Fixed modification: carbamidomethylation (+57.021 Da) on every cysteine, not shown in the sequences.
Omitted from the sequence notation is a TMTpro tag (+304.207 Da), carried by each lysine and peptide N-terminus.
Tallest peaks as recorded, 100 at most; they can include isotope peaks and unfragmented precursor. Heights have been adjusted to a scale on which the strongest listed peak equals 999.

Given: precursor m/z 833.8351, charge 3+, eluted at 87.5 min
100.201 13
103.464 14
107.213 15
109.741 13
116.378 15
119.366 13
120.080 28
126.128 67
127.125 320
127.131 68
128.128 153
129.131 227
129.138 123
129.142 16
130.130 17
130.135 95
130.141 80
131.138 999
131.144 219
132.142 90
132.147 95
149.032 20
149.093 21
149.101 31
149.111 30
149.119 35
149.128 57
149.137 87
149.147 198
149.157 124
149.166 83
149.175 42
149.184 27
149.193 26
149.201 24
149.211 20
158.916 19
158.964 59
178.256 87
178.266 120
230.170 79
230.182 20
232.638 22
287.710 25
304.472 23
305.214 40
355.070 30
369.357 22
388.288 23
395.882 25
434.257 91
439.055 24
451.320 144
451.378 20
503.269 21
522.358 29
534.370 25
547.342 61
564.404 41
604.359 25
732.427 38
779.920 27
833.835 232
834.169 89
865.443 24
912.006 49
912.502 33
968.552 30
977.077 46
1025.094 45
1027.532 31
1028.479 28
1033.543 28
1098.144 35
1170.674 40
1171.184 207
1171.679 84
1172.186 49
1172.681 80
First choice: EIGQSVDEVEKLIK
Confidence in the match: 99%
Not ruled out: nothing close
PTMs: only the fixed ones | Elemental formula: C93[13C]21H194N20[15N]6O34 | Calculated mass: 2498.4777 Da | Error: +2.3 ppm | Matched intensity: 62% | Bond coverage: 8 of 13 | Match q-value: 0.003 | Protein: Spectrin beta chain, non-erythrocytic 1 (Sptbn1, Q62261) | Residues: 2044-2057 | Organism: Mus musculus | Residues whose order the peaks leave open: S5-D7, E8-K11
Fragment assignments:
y1	451.32
y2	564.40
y12^2	977.08
b1	434.26
b2	547.34
b3	604.36
b4	732.43
b7	1033.54
b11^2	912.01
b12^2	968.55
b13^2	1025.09
precursor^3	833.84
tag ion	305.21
tag reporter	126.13
tag reporter	127.13
tag reporter	127.13
tag reporter	128.13
tag reporter	129.13
tag reporter	129.14
tag reporter	129.14
tag reporter	130.13
tag reporter	130.14
tag reporter	130.14
tag reporter	131.14
tag reporter	131.14
tag reporter	132.14
tag reporter	132.15
precursor^3 13C	834.17
b11^2 13C	912.50

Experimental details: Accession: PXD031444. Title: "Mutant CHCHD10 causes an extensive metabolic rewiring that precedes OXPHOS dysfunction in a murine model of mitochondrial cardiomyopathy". The sample material stems from Mus musculus. Sample conditions: material: heart. The peptides result from digestion with trypsin. The spectra come from Orbitrap Fusion Lumos, and fragmentation was by HCD.